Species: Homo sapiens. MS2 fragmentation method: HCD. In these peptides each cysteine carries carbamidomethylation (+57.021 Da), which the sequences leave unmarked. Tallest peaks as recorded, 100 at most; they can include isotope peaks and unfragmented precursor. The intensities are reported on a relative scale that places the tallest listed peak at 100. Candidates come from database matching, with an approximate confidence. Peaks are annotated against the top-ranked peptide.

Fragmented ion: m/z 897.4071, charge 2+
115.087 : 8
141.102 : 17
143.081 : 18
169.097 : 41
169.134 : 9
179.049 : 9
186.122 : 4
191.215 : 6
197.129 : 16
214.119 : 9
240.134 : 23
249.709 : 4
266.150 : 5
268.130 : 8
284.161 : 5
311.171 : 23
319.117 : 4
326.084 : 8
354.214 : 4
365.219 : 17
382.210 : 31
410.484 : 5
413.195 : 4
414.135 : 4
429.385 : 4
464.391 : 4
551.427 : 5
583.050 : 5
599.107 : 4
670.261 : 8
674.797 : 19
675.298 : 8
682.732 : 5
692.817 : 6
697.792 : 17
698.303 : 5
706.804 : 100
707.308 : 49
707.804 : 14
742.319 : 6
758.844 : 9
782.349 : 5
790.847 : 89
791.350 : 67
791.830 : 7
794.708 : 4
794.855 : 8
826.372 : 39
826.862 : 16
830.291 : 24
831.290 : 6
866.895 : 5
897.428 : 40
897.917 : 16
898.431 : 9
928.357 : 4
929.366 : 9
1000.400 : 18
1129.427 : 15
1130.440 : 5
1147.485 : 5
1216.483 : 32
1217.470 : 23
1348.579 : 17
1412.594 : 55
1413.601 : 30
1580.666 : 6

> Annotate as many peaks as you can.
{"115.087": "a2+", "141.102": "AP-CO internal", "143.081": "b2+", "169.097": "AP internal", "169.134": "PV-CO internal", "179.049": "y1+", "186.122": "a3+", "197.129": "PV internal", "214.119": "b3+", "240.134": "AAP internal", "266.150": "PAP internal", "284.161": "PVS internal", "311.171": "b4+", "326.084": "y2+", "354.214": "a5+", "365.219": "PAPV internal", "382.210": "b5+", "670.261": "y5+", "697.792": "y12-H2O++", "706.804": "y12++", "707.308": "y12++ iso1", "707.804": "y12++ iso2", "742.319": "y13++", "758.844": "y14-CH4SO++", "790.847": "y14++", "791.350": "y14++ iso1", "826.372": "y15++", "830.291": "y6+", "831.290": "y6+ iso1", "929.366": "y7+", "1000.400": "y8+", "1129.427": "y9+", "1130.440": "y9+ iso1", "1216.483": "y10+", "1412.594": "y12+", "1413.601": "y12+ iso1", "1580.666": "y14+"}

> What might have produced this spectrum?
AAAPAPVSEAVCRTSM[Oxidation]C - very strong

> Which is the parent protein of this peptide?
Calpastatin (CAST, P20810), residues 397 to 413.

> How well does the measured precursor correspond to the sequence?
Computed m/z 897.4026, giving +5.0 ppm error.

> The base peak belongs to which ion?
The ion y12++ accounts for m/z 706.804: the last 12 residues (PVSEAVCRTSMC), charge 2+.